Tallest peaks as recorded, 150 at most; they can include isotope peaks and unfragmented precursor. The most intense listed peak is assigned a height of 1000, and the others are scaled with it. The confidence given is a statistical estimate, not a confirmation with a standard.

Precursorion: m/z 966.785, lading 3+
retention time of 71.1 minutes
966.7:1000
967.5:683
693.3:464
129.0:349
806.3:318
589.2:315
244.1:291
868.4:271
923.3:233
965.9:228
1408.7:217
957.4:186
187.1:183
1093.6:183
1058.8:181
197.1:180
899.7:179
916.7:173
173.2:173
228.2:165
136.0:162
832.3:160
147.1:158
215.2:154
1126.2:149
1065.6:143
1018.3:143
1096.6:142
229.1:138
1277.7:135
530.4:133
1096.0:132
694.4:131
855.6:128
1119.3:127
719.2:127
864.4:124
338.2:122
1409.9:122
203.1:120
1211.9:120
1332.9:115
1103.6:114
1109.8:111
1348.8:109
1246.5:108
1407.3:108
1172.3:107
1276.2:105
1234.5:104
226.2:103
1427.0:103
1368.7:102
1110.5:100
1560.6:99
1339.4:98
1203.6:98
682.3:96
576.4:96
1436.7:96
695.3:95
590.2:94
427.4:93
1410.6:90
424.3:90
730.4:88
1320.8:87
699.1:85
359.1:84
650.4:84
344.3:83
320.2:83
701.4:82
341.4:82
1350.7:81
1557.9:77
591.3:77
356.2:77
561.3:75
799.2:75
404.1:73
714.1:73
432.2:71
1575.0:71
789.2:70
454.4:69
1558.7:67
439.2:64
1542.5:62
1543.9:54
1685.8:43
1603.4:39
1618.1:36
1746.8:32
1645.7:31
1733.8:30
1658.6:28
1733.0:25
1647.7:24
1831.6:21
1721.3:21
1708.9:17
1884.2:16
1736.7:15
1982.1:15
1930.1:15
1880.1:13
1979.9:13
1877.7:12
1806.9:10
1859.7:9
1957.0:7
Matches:
- AMDQDFGVVKEEISDDNAKLPCFNGR	90%
PTMs: none
Molecular formula: C123H192N34O43S2
Calculated monoisotopic mass: 2897.3324 Da
Bonds covered: 8 of 25
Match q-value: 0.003
Measured neutral mass: 2897.333 Da
Peak annotations:
| m/z | ion |
|---|---|
| 203.1 | b2 |
| 561.3 | b5 |
| 693.3 | y6 |
| 694.4 | y6 iso1 |
| 719.2 | y13^2 |
| 806.3 | y7 |
| 864.4 | b8 |
| 899.7 | y24^3 |
| 1018.3 | y18^2 |
| 1096.0 | y20^2 |
| 1103.6 | b20^2 |
| 1203.6 | b22^2 or b11-17 |
| 1234.5 | y11 |
| 1348.8 | y24^2 |
| 1436.7 | y13 |
| 1647.7 | b15-17 |

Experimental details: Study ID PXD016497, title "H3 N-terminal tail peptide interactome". Sampled organism(s): Xenopus laevis. Conditions of this sample: material: egg extract; extract: biotinylated H3.3 N-terminal tail peptide pull-down, streptavidin beads. Protein digestion was performed with trypsin. For these measurements the instrument was Orbitrap Fusion and fragmentation was done by HCD. Expect fragment mass errors of up to 0.5 m/z.